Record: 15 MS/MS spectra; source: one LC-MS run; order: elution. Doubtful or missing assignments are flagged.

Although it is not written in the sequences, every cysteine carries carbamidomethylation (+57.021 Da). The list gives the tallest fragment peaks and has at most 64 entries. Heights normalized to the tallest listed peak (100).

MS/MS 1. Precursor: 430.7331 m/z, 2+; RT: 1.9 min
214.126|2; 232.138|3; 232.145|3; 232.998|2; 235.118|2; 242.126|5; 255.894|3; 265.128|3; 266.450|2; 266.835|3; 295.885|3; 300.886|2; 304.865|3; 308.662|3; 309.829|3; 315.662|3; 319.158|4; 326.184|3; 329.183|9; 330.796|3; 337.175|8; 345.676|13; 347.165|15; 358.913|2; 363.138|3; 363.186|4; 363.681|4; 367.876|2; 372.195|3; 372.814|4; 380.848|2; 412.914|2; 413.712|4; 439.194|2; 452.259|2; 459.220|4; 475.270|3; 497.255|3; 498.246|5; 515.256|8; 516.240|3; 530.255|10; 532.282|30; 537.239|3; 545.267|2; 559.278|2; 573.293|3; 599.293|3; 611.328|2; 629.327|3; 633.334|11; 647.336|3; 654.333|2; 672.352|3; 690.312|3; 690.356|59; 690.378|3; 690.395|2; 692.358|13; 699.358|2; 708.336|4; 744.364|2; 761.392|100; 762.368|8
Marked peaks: y2 +GR (232.138) | y3 +D (347.165) | y4 +K (475.270) | y5 +G (532.282) | y6 +T (633.334) | y7 +G (690.356) | y7^2 (345.676) | y8 +A (761.392) | b4 (329.183) | b7 +GKD (629.327) | y5-17 (515.256) | y6-17^2 (308.662) | y7-18 (672.352) | y8-17 (744.364) | y8-18^2 (372.195)
Top candidate: VAGTGKDGR
Assignment confidence: 99%
Formula: C34H61N13O13 | Share of listed intensity explained: 61% | Protein: Dihydrolipoyllysine-residue succinyltransferase component of 2-oxoglutarate dehydrogenase complex (sucB, A0A0H3C529)

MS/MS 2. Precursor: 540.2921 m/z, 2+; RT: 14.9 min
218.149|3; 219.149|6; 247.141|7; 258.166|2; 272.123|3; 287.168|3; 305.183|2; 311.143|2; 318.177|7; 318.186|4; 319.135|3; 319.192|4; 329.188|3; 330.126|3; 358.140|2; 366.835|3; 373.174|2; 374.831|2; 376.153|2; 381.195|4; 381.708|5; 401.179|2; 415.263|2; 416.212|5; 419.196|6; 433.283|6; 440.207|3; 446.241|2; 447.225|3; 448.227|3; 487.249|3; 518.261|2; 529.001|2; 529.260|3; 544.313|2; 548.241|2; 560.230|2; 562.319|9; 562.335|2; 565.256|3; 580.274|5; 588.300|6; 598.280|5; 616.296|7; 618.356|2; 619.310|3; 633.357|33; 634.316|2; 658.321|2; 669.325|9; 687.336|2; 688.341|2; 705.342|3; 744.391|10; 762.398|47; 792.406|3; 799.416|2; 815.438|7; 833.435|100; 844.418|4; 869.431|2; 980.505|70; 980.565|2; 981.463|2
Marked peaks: y2 +AK (218.149) | y3 +S (305.183) | y4 +K (433.283) | y5 +E (562.319) | y6 +A (633.357) | y7 +E (762.398) | y7^2 (381.708) | y8 +A (833.435) | y9 +F (980.505) | b2 +VF (247.141) | b3 +A (318.177) | b4 +E (447.225) | b5 +A (518.261) | y3-18 (287.168) | y4-18 (415.263) | y5-18 (544.313) | y7-18 (744.391) | y8-18 (815.438) | b8-18 (844.418) | a2 (219.149) | int. AEA (272.123) | int. AEKS (416.212)
Top candidate: VFAEAEKSAK
Assignment confidence: 99%
Formula: C48H78N12O16 | Share of listed intensity explained: 72% | Protein: Chaperone protein ClpB (clpB, Q9A9T4)

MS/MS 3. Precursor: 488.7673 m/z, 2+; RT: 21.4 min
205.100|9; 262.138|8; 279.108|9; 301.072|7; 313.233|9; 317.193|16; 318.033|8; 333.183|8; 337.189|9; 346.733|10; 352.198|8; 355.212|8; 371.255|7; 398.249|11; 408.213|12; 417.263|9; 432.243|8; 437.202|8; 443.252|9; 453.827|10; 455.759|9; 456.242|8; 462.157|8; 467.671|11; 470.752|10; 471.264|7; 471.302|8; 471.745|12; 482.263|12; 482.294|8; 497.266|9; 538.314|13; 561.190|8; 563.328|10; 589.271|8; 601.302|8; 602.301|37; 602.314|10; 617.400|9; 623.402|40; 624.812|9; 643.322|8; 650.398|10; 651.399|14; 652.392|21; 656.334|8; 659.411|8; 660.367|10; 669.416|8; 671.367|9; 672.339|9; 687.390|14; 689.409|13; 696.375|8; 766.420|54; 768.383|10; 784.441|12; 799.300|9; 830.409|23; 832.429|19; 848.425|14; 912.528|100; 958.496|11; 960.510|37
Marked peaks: y2 +DK (262.138) | y4 +GL (432.243) | b3 +RLQ (398.249) | b5 +M(ox)G (602.301) | b7 +LD (830.409) | b7-64 (766.420)
Top candidate: RLQM(ox)GLDK
Assignment confidence: 90%
Formula: C40H73N13O13S | Share of listed intensity explained: 16% | Protein: Enolase (eno, B8GW68)

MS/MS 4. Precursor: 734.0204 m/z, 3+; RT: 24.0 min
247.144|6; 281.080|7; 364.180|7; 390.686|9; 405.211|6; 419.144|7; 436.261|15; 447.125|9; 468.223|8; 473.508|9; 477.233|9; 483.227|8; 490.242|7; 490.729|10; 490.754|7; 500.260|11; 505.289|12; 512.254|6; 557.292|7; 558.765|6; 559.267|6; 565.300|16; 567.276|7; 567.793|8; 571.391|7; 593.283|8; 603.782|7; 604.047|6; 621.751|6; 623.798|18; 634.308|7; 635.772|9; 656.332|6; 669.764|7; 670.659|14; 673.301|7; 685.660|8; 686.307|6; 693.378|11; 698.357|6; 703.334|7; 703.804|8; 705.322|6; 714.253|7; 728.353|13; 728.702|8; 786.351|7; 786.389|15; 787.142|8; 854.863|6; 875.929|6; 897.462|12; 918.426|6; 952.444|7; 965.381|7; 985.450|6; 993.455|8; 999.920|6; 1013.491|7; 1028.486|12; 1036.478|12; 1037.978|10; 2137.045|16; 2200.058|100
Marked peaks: y4 (436.261) | y5 +E (565.300) | y8 +GM(ox)K (897.462) | y17^2 (952.444) | y19^2 +PA (1036.478) | b5 (505.289) | y9-18^2 (490.754) | y12-17^2 (673.301) | b9-17^2 (468.223) | b11-17^2 (593.283) | parent-17^3 (728.353) | parent (2200.058)
Top candidate: KPAAHADFNYSTGM(ox)KEFAAK
Assignment confidence: 90%
Formula: C98H146N26O30S | Share of listed intensity explained: 34% | Protein: Cytochrome c2 (CCNA_03030, A0A0H3CC26)

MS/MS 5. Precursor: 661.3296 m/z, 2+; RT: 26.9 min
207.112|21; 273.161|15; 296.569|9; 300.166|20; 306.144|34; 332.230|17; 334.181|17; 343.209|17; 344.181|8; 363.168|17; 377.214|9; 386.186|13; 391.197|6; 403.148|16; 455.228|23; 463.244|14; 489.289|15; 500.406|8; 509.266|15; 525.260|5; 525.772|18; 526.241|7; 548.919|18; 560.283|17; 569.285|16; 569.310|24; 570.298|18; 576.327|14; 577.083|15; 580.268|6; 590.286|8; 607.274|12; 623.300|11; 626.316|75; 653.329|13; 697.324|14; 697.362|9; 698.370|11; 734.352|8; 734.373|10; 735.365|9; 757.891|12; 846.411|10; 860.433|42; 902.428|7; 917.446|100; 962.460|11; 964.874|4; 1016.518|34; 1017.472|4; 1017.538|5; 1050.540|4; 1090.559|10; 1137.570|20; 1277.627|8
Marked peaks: y3 +APR (343.209) | y5 +PE (569.310) | y6 +G (626.316) | y7 +A (697.362) | y8 +Y (860.433) | y9 +G (917.446) | y10 +V (1016.518) | y11^2 +Y (590.286) | b3 +AAY (306.144) | y4-17 (455.228) | int. AYVG (391.197)
Top candidate: AAYVGYAGPEAPR
Assignment confidence: 99%
Formula: C60H88N16O18 | Share of listed intensity explained: 41% | Protein: histidine kinase (CCNA_03675, A0A0H3CCT3)

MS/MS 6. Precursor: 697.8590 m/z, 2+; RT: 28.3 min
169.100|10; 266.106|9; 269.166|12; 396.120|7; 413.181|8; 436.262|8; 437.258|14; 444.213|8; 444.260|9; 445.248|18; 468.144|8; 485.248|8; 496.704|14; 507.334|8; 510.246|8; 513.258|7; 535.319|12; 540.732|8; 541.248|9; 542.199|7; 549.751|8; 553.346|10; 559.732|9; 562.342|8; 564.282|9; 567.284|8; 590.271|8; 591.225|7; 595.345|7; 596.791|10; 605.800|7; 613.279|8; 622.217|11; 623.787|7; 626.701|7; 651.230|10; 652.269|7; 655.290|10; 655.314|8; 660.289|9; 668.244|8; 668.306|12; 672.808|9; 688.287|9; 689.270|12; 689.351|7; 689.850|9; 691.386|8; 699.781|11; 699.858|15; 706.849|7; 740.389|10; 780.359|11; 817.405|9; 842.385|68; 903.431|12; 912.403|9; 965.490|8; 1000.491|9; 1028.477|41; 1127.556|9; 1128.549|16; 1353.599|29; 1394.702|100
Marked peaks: y5 (445.248) | y8 +SYM(ox) (842.385) | y10 +SV (1028.477) | y11 +V (1127.556) | y11^2 (564.282) | b2 +AP (169.100) | y8-17^2 (413.181) | b5-18 (436.262) | b6-18 (535.319) | parent-17^2 (689.351) | parent-17^2+i (689.850)
Top candidate: APVVSVSYM(ox)GAAAR
Assignment confidence: 90%
Formula: C60H99N17O19S | Share of listed intensity explained: 25% | Protein: DNA polymerase I (polA, A0A0H3CCK5)

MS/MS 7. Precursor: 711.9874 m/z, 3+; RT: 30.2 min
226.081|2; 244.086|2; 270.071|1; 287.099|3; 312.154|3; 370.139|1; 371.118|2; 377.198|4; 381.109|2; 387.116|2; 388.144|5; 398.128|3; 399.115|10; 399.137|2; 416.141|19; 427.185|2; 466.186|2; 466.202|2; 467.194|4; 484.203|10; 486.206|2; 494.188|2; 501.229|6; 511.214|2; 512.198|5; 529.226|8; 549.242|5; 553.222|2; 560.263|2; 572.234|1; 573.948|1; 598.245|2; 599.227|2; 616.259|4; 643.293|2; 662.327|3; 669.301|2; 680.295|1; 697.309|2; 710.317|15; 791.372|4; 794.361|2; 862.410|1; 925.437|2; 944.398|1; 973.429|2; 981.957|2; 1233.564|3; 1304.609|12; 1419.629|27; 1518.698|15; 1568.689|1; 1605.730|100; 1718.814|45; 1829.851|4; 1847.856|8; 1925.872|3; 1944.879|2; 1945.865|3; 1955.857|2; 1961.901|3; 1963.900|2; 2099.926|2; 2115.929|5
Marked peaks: y3 +MAR (377.198) | y5 +GD (549.242) | y6 +L (662.327) | y7 +E (791.372) | y10^2 +RGD (560.263) | y11 +N (1233.564) | y12 +A (1304.609) | y13 +D (1419.629) | y13^2 (710.317) | y14 +V (1518.698) | y15 +S (1605.730) | y16 +I (1718.814) | y17 +E (1847.856) | y18 +N (1961.901) | b3 +GDN (287.099) | b4 +E (416.141) | b5 +I (529.226) | b6 +S (616.259) | y15-18^2 (794.361) | y17-18 (1829.851) | y18-17 (1944.879) | b3-17 (270.071) | b4-18 (398.128) | b4-17 (399.115) | b5-18 (511.214) | b5-17 (512.198) | b6-18 (598.245) | b6-17 (599.227) | b15-17 (1568.689) | a4 (388.144) | a5 (501.229)
Top candidate: GDNEISVDANRGDELGDMAR
Assignment confidence: 99%
Formula: C83H136N28O36S | Share of listed intensity explained: 81% | Protein: Methyl-accepting chemotaxis protein (CCNA_03247, A0A0H3CEE6)

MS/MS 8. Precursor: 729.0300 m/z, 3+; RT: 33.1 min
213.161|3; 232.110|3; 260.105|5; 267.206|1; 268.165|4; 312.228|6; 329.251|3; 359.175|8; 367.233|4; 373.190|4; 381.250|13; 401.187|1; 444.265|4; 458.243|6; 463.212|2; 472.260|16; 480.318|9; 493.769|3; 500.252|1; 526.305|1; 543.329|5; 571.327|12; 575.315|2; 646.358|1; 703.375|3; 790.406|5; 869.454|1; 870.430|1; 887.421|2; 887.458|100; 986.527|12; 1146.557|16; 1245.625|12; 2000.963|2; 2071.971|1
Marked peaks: y14^2 (790.406) | y17 +EEY (2000.963) | y18 +A (2071.971) | y9-17^2 (472.260)
Top candidate: LAEEYEQQYADGLITKGEK
Assignment confidence: 60%
Probable second peptide in the scan: VIVCVPSGATAVER, charge 2, m/z 729.39; its peaks: b2 (213.161) | b3 (312.228) | b5 (571.327) | y5 (575.315) | y7 (703.375) | y9 (887.458) | y10 (986.527) | y11 (1146.557) | y12 (1245.625)

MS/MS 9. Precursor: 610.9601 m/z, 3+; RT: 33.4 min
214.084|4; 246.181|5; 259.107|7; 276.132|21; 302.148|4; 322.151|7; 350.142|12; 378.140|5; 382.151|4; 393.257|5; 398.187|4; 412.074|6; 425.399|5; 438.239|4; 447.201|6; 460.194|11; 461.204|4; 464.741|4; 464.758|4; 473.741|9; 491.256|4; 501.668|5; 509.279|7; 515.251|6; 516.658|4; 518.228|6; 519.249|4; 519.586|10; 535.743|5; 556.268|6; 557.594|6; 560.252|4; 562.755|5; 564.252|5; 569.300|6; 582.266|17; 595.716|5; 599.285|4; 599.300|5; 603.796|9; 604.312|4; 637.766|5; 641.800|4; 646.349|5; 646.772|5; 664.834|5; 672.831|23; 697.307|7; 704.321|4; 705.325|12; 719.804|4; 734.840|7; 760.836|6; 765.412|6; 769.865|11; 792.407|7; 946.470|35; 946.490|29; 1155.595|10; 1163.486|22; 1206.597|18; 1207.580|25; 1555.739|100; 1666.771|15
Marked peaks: y2 +VK (246.181) | y3 +F (393.257) | y6 +FHD (792.407) | y8 +PG (946.470) | y8^2 (473.741) | y10 +PY (1206.597) | y10^2 (603.796) | y13 +PDH (1555.739) | y13^3 (519.249) | b2 +FQ (276.132) | b12^2 (719.804) | y4-17 (491.256) | y8-18^2 (464.741) | y13-17^2 (769.865) | b2-17 (259.107) | b6-18 (704.321) | b14-18 (1666.771) | int. PGF (302.148) | int. PDHP (447.201)
Top candidate: FQPDHPYPGFHDFVK
Assignment confidence: 90%
Formula: C89H115N21O22 | Share of listed intensity explained: 44% | Protein: Uncharacterized protein (CCNA_00111, A0A0H3C3T1)

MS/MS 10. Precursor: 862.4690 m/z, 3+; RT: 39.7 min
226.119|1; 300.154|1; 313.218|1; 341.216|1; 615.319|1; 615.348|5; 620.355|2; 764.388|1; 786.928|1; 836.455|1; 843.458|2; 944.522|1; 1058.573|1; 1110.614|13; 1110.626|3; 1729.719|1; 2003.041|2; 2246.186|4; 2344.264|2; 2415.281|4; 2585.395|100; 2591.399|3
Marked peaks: y5 (615.348) | y7 +EV (843.458) | y10 +PGL (1110.614) | y17^2 (944.522) | y18 +D (2003.041) | y19^2 +L (1058.573) | y21 +VE (2344.264) | y22 +A (2415.281) | b4 (341.216) | b15^2 (786.928) | parent (2585.395) | int. AVE (300.154)
Top candidate: AVAVELDHGLLNDKPGLEVPTLER
Assignment confidence: 90%
Formula: C114H189N31O37 | Share of listed intensity explained: 87% | Protein: 6-carboxy-5,6,7,8-tetrahydropterin synthase (CCNA_03260, A0A0H3CB73)

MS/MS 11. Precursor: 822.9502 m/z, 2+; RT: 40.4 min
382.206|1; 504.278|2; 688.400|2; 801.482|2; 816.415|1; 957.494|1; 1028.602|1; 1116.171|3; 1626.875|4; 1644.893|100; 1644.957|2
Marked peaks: y4 (504.278) | y6 +AL (688.400) | y7 +I (801.482) | y9 +NL (1028.602) | b9 (957.494) | parent (1644.893)
Top candidate: KGNTSENLIALLESR
Assignment confidence: 90%
Formula: C69H121N21O25 | Share of listed intensity explained: 91% | Protein: Small ribosomal subunit protein uS4 (rpsD, B8H053)

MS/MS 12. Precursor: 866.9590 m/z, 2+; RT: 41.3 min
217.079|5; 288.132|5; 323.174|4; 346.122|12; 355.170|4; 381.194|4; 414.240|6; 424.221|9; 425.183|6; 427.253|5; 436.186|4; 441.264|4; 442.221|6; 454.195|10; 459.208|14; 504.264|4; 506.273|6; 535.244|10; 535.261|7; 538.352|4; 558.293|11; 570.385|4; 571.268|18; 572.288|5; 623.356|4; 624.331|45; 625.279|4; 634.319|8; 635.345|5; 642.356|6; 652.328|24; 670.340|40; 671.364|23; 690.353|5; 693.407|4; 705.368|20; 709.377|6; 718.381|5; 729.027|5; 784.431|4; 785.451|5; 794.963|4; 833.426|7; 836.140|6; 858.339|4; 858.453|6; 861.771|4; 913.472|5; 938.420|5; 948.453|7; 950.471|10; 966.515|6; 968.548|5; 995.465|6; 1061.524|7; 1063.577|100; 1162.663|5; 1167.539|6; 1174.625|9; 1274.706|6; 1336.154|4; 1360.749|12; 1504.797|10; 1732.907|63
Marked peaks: y5 (623.356) | y8 +ETI (966.515) | y9 +P (1063.577) | y10 +V (1162.663) | y12 +PT (1360.749) | y13^2 +G (709.377) | y14 +S (1504.797) | b6 (571.268) | b7 +V (670.340) | b7-18 (652.328) | parent-17^2 (858.453) | parent (1732.907)
Top candidate: VESGPTVPETIAYLTR
Assignment confidence: 90%
Formula: C77H125N19O26 | Share of listed intensity explained: 44% | Protein: 3-methyl-2-oxobutanoate hydroxymethyltransferase (panB, B8GVL8)
Probable second peptide in the scan: DTEIVLLDQAQMTVR, charge 2, m/z 866.45; its peaks: b3 (346.122) | b4 (459.208) | y4 (506.273) | b6 (671.364) | y6 (705.368) | y7 (833.426) | y8 (948.453) | y10 (1174.625)

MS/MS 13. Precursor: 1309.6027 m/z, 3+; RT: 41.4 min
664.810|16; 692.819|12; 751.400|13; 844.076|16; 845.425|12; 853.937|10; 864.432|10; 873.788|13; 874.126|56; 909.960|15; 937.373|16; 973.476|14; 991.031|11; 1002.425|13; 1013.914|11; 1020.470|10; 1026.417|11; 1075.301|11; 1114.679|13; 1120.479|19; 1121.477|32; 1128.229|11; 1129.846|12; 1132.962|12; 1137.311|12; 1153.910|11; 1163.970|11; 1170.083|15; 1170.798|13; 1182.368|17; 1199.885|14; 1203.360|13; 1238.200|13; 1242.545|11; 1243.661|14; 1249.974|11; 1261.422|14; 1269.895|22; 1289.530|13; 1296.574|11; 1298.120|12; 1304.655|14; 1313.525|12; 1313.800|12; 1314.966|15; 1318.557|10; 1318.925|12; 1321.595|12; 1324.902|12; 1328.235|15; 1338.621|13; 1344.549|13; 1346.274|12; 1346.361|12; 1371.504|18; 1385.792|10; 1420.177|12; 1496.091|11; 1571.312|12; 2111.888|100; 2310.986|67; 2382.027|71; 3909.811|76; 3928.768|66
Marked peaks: y14^2 (692.819) | y21 (2111.888) | y22^2 +Q (1120.479) | y23 +A (2310.986) | y24 +A (2382.027)
Top candidate: EVIDLEGTYAAINGVAAQPAAEDDEGPAEPVDDEAGEAK
Assignment confidence: 60%

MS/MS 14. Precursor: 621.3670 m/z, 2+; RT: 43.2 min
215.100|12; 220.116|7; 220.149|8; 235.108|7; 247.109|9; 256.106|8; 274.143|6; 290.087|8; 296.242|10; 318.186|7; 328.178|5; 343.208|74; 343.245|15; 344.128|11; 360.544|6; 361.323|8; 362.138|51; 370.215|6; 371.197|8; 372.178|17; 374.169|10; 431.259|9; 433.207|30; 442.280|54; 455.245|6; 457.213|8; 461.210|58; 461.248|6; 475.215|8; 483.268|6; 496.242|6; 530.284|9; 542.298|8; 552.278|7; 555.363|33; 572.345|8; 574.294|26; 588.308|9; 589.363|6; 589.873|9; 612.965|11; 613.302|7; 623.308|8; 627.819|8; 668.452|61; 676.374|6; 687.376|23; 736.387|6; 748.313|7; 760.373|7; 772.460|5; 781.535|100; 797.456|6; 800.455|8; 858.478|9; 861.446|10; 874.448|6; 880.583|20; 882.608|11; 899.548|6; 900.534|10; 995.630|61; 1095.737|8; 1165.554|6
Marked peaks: y3 +PAR (343.208) | y4 +V (442.280) | y5 +L (555.363) | y6 +L (668.452) | y7 +L (781.535) | y8 +V (880.583) | y9 +D (995.630) | b2 +M(ox)V (247.109) | b3 +D (362.138) | b4 +V (461.210) | b5 +L (574.294) | b6 +L (687.376) | b7 +L (800.455) | b3-18 (344.128) | a7 (772.460)
Top candidate: M(ox)VDVLLLVPAR
Assignment confidence: 99%
Formula: C56H100N14O15S | Share of listed intensity explained: 59% | Protein: ATP-grasp domain protein (CCNA_03848, A0A0H3CDC5)

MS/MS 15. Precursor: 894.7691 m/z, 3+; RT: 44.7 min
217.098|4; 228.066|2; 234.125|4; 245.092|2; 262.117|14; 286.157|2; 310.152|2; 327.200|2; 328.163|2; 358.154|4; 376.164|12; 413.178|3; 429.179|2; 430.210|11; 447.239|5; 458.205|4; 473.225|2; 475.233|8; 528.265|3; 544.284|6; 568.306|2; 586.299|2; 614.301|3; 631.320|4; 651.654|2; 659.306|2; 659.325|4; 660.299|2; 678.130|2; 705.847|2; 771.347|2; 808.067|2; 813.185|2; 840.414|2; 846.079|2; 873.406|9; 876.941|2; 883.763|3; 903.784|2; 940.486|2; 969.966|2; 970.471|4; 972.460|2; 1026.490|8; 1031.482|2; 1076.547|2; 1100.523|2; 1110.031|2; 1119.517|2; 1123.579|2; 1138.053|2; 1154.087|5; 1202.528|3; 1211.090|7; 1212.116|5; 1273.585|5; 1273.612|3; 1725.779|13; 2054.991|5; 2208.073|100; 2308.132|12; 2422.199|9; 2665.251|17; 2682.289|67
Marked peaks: y5 (544.284) | y6 +D (659.306) | y8 +VD (873.406) | y9 +V (972.460) | y11 +DD (1202.528) | y15 (1725.779) | y18^2 +NLV (1026.490) | y20 +GV (2208.073) | y21^2 +V (1154.087) | b2 +FN (262.117) | b3 +N (376.164) | b4 +V (475.233) | b6 +GV (631.320) | b22^2 (1211.090) | b2-17 (245.092) | b3-18 (358.154) | b4-17 (458.205) | b6-17 (614.301) | b9-17 (940.486) | a2 (234.125) | parent (2682.289) | int. VW (286.157) | int. VNL (327.200) | int. NNV (328.163)
Top candidate: FNNVGVNLVWSHLDDVVDDNPASR
Assignment confidence: 90%
Formula: C117H176N34O39 | Share of listed intensity explained: 67% | Protein: TonB-dependent receptor (CCNA_02910, A0A0H3CBS1)

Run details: Taxon: Caulobacter vibrioides NA1000. Sample details: strain: NA1000; material: whole cells. Protein digestion was performed with trypsin. What were the spectra measured on? timsTOF Pro.